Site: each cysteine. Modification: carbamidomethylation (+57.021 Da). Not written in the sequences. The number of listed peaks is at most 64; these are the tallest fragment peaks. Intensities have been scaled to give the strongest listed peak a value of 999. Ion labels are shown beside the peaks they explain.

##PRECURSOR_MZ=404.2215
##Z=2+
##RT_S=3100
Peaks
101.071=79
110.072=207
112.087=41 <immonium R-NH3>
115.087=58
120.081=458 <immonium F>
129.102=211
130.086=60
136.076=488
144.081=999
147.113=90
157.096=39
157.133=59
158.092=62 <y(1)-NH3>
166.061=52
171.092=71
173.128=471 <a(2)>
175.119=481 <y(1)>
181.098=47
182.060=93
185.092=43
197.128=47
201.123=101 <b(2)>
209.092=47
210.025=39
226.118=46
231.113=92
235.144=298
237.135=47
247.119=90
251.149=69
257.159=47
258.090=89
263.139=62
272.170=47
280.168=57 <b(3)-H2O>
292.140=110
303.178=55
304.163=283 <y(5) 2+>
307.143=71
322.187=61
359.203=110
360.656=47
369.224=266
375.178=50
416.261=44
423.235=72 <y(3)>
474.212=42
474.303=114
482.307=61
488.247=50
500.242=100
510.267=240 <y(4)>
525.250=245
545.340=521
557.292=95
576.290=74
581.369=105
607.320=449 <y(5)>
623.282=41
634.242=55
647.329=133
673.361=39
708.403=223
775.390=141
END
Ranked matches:
- TVPSFTR	0.90
Mods: none
Mass error: -0.3 ppm
Intensity explained: 30%
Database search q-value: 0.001

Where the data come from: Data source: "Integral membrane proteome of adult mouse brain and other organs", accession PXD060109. Sample source (organism): Mus musculus. Recorded for this sample: genotype: wild type; material: intestine; extract: integral membrane fraction (carbonate-extracted); time: adult. The proteins were cleaved with trypsin.